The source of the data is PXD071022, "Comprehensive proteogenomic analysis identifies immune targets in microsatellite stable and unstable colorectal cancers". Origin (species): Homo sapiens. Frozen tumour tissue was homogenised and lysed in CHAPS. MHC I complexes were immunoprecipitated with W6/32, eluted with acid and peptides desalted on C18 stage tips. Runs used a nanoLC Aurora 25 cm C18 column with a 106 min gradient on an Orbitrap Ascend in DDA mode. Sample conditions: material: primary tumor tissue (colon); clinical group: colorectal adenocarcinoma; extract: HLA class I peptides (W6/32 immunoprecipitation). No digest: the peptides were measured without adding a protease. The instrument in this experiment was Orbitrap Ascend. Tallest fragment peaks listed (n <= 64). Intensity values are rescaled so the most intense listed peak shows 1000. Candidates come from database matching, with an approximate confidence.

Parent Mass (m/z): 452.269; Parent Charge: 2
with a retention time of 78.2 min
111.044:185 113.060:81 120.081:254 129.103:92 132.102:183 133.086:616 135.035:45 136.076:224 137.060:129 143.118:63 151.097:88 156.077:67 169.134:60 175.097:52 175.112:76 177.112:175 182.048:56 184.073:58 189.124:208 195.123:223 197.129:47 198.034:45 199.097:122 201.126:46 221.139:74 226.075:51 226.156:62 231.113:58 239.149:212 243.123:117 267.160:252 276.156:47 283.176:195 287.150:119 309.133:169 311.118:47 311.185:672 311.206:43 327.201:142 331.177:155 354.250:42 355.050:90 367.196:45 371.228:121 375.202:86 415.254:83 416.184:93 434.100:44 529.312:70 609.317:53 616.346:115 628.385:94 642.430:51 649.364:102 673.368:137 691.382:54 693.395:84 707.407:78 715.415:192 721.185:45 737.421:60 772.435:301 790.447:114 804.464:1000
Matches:
1) VPKGVFSGL | 95%
Mods: none | Residues the ladder does not order: K3-F6
Assignments: y8 at 804.46; b8 at 772.44; imm. F at 120.08; y2 at 189.12; int PKG at 283.18; b7 at 715.42; y1 at 132.10; int PKGVFS at 616.35; b6 at 628.39; y7 at 707.41; int PKGVF at 529.31; a2 at 169.13; y3 at 276.16; b2 at 197.13